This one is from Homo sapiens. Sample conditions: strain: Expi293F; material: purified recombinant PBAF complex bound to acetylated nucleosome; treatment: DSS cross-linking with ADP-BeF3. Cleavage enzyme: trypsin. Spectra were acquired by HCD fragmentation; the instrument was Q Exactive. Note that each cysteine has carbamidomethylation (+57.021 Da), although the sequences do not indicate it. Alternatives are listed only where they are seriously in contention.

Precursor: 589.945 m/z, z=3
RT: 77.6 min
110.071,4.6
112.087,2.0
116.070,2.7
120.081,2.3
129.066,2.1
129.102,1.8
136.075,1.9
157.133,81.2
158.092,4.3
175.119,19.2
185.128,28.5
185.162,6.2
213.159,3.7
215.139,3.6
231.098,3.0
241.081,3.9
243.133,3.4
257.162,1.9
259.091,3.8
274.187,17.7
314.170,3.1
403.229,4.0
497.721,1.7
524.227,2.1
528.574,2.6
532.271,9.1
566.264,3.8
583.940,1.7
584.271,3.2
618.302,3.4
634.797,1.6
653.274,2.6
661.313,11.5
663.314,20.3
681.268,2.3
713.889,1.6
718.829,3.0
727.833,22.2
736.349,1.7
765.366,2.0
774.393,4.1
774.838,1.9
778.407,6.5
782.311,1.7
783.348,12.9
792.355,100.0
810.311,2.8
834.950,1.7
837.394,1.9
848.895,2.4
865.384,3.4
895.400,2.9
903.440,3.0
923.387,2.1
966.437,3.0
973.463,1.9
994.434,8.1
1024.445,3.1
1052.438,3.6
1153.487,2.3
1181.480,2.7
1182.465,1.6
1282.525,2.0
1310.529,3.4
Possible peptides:
  AIEEGTLEEIEEEVR + a sodium ion in place of a proton (+21.982 Da) (site open) (0.90)
Annotated peaks:
y(13)^2: 792.36
a(2): 157.13
b(2): 185.13
y(12)^2: 727.83
y(11)^2: 663.31
y(1): 175.12
y(2): 274.19
y(13)-H2O^2: 783.35
y(5): 661.31
y(4): 532.27
b(9): 994.43
y(1)-NH3: 158.09
y(6): 774.39
y(3): 403.23
internal EE-H2O: 241.08
internal EE: 259.09
y(14)^3: 566.26
internal TL: 215.14
b(8): 865.38
internal IE: 243.13
p-H2O^3 iso1: 584.27
b(3): 314.17
internal EE-CO: 231.10
y(12)-H2O^2: 718.83
y(7): 903.44
a(9): 966.44
y(13)^3: 528.57
y(14)^2: 848.90
imm R-NH3: 112.09
y(2)-NH3: 257.16
a(8): 837.39
p-H2O^3: 583.94
y(10)^2: 634.80